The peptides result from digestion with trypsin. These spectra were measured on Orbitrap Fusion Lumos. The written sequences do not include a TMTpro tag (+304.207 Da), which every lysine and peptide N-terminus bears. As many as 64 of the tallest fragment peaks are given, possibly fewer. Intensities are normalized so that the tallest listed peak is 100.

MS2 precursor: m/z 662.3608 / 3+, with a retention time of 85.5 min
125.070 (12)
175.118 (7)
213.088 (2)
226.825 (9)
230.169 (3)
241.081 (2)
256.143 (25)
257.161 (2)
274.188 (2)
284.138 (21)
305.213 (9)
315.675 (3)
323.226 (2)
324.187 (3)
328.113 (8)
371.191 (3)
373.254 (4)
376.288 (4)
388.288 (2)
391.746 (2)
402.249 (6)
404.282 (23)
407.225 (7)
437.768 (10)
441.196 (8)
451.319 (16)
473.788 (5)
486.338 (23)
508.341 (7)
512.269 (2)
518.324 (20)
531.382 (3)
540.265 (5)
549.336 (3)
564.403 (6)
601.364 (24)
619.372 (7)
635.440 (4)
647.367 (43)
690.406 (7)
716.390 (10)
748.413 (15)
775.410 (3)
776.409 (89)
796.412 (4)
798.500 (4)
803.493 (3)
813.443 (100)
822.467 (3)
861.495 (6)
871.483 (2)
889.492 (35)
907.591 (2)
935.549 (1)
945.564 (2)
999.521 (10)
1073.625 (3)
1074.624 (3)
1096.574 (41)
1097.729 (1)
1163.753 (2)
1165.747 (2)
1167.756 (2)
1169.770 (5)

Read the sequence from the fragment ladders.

The precursor at m/z 662.3608 with charge 3+ has a neutral mass of 1984.061 Da.

y-ion ladder, read starting at the C-terminus, from H2O plus a proton (19.018):
y1 175.118: +156.100 = R
y2 274.188: +99.070 = V
y3 373.254: +99.066 = V
y4 486.338: +113.084 = L/I
y5 601.364: +115.026 = D
y6 716.390: +115.026 = D
y7 813.443: +97.053 = P
y8 999.521: +186.078 = W
y9 1096.574: +97.053 = P
Final y -> MH+: 888.49 = a stretch that the mass alone does not identify

The b series goes from the N-terminus, and its starting value is a proton (1.007):
b1 404.282: +403.275 = V with the terminal +304.21
b2 518.324: +114.042 = N
b3 647.367: +129.043 = E
b4 776.409: +129.042 = E
b5 889.492: +113.083 = L/I

It matches VNEELPWPDDLVVR, which is 1984.059 Da by calculation. Telling L from I takes more than these masses.

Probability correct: 99%
Peak identities: 175.118 y1; 274.188 y2; 373.254 y3; 486.338 y4; 601.364 y5; 716.390 y6; 813.443 y7; 407.225 y7++; 999.521 y8; 1096.574 y9; 404.282 b1; 518.324 b2; 647.367 b3; 776.409 b4; 889.492 b5; 257.161 y2-NH3; 796.412 y7-NH3; 871.483 b5-H2O; 376.288 a1; 619.372 a3; 748.413 a4; 861.495 a5; 213.088 internal PD; 256.143 internal PW-CO; 284.138 internal PW; 328.113 internal PDD; 441.196 internal PDDL; 540.265 internal PDDLV; 305.213 cleaved tag
Probably mixed in: QSGILAAAGIYALK (3+, m/z 662.08): 451.319 y1; 564.403 y2; 635.440 y3; 690.406 b4; 798.500 y4; 803.493 b5; 945.564 b7; 1073.625 b9